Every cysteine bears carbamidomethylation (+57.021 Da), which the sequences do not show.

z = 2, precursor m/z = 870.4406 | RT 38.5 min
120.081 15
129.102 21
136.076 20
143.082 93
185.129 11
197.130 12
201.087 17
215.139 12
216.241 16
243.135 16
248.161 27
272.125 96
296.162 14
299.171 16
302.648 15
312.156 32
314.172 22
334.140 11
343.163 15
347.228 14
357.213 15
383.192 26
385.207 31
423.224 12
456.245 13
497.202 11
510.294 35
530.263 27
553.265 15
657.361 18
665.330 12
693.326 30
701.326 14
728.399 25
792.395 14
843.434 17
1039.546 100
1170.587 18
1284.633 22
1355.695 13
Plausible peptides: {"AAELANMPVDAFYVTK": "99%"}
PTMs: none
Elemental formula: C79H122N18O24S
Theoretical neutral mass: 1738.8600 Da
Mass error: +3.8 ppm
Intensity explained: 90%
Cleavages seen: 12 of 15
Neutral mass: 1738.867 Da
Order not fixed by the main ion series: P8-V9, T15-K16
Annotation: 1039.546 [y9] | 272.125 [b3] | 143.082 [b2] | 510.294 [y4] | 312.156 [PVD internal] | 385.207 [b4] | 693.326 [PVDAFY internal] | 248.161 [y2] | 530.263 [PVDAF internal] | 383.192 [PVDA internal] | 728.399 [y6] | 314.172 [AEL internal] | 1284.633 [y11] | 129.102 [y1-18] | 136.076 [Y immonium] | 657.361 [y5] | 1170.587 [y10] | 201.087 [AE internal] | 843.434 [y7] | 243.135 [EL internal] | 299.171 [LAN internal] | 120.081 [F immonium] | 357.213 [a4] | 553.265 [b6-17] | 347.228 [y3] | 296.162 [AEL-18 internal] | 701.326 [b7] | 456.245 [b5] | 197.130 [PV internal] | 215.139 [EL-28 internal] | 334.140 [DAF internal] | 497.202 [DAFY internal] | 185.129 [LA internal]

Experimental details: The sample under study is from Echinococcus multilocularis. Conditions of this sample: material: metacestode vesicle tissue; method: nanoLC C18, Q Exactive, data-dependent label-free. Enzyme used for proteolysis: trypsin. Fragmentation type: HCD.